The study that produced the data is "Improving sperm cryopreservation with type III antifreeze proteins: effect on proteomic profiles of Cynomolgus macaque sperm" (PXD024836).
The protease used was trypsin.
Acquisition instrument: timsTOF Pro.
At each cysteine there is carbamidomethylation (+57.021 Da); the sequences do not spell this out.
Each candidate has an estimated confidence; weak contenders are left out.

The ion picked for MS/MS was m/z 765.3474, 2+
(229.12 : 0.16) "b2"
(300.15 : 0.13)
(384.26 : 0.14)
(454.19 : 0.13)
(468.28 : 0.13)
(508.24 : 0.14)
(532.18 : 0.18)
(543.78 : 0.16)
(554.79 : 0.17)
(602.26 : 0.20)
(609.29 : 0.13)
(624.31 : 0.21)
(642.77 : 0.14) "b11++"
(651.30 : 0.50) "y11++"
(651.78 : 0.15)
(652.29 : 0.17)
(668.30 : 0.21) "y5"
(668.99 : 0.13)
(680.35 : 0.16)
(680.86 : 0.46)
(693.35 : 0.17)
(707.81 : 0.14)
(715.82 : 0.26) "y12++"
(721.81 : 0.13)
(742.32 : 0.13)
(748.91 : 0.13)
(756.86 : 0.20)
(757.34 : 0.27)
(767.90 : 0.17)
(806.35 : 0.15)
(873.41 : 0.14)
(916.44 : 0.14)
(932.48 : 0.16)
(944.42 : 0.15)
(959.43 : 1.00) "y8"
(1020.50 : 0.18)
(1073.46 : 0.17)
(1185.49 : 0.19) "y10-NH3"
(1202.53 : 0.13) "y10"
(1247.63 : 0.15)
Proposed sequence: VEVENPGHCDFVK
Chance of being right: 0.99
Chemical formula: C66H100N18O22S; Calculated monoisotopic mass: 1528.6980 Da; Matched intensity: 33%; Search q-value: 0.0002; Precursor neutral mass: 1528.680 Da